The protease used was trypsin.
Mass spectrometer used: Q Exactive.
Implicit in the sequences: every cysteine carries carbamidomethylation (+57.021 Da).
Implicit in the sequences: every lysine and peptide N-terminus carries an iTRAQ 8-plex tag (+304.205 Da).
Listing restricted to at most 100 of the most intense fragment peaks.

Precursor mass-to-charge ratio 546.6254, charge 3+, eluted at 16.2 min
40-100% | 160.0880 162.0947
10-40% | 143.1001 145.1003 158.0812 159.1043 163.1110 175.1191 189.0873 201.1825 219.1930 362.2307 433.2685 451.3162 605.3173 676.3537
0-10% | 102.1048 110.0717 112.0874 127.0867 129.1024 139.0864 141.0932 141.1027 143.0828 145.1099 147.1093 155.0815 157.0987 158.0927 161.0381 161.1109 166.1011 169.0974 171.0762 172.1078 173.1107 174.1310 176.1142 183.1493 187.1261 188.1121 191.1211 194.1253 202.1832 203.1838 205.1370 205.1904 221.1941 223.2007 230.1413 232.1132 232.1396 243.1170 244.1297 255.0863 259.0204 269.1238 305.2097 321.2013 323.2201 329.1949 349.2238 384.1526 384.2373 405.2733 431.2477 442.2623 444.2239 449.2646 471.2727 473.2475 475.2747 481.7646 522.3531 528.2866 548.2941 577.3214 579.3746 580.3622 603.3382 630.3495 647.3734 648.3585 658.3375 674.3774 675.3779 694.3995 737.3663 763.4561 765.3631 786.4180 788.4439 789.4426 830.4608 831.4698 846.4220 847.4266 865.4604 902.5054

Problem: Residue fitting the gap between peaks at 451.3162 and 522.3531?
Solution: That is a gap of 71.0369, so it matches alanine (A) (residue mass 71.0371).

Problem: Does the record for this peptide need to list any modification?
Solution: Yes, specifically deamidation on N3.

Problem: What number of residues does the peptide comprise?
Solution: Peptide length = 12 residues.

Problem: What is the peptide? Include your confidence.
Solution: GAN(+0.98)GAPGNDGAK
Confidence in the match: 99%
Also possible: none

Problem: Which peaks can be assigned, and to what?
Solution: tag ion = 305.2097 | b1 = 362.2307 | a2 = 405.2733 | b2 = 433.2685 | y1 = 451.3162 | y7-NH3²⁺ = 473.2475 | y7²⁺ = 481.7646 | y2 = 522.3531 | b3 = 548.2941 | a4 = 577.3214 | y3 = 579.3746 | b4 = 605.3173 | a5 = 648.3585 | b5-H2O = 658.3375 | b5 = 676.3537 | y4 = 694.3995 | y6 = 865.4604

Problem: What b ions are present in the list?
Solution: b1, b2, b3, b4 and b5.